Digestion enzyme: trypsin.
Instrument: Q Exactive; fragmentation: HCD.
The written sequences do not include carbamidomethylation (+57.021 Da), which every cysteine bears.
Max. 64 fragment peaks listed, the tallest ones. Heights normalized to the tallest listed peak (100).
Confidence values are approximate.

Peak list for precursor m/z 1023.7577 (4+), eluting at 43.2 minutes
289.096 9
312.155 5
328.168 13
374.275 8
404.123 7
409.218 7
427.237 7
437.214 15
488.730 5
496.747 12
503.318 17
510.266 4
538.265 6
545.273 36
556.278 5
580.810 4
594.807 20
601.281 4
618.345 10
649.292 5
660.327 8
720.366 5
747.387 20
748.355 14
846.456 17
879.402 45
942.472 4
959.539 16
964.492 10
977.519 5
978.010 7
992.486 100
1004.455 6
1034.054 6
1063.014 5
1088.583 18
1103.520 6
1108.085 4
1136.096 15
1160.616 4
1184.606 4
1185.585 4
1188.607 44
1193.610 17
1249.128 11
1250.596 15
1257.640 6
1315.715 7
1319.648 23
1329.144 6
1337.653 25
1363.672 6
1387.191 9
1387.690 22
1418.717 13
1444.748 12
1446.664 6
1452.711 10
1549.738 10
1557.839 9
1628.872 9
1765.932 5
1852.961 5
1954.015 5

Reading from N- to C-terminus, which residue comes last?
K (lysine).

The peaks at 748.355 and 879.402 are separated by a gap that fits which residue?
Gap of 131.047 observed, consistent with residue mass 131.040 for methionine (M).

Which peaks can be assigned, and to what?
CQ internal (289.096), PDV internal (312.155), PVM internal (328.168), y3 (374.275), CQD internal (404.123), a4 (409.218), PVMV internal (427.237), b4 (437.214), b9^2 (496.747), y4 (503.318), b10^2 (545.273), PDVML internal (556.278), b11^2 (594.807), y5 (618.345), b6 (649.292), b12^2 (660.327), a7 (720.366), y6 (747.387), b7 (748.355), y7 (846.456), b8 (879.402), y8 (959.539), a9 (964.492), b9 (992.486), b18-18^2 (1004.455), y18^2 (1034.054), y9 (1088.583), y20^2 (1136.096), a11 (1160.616), y21-18^2 (1184.606), b11 (1188.607), y21^2 (1193.610), y22-17^2 (1249.128), y22^2 (1257.640), y11 (1315.715), b12 (1319.648), y23-17^2 (1329.144), y23^2 (1337.653), y24^2 (1387.191), y24^2 isotope (1387.690), b13 (1418.717), y12 (1444.748), y25^2 (1452.711), y13 (1557.839), y14 (1628.872), y15 (1765.932), y16 (1852.961), y17 (1954.015)

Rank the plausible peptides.
IGEHPDVMLPVMVCQDGFITSHAIENIELVEDEKVK (99%)

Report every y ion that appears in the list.
y3, y4, y5, y6, y7, y8, y9, y11, y12, y13, y14, y15, y16, y17, y18, y20, y21, y22, y23, y24 and y25.

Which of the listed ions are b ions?
b4, b6, b7, b8, b9, b10, b11, b12 and b13.

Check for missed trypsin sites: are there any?
1, after K34.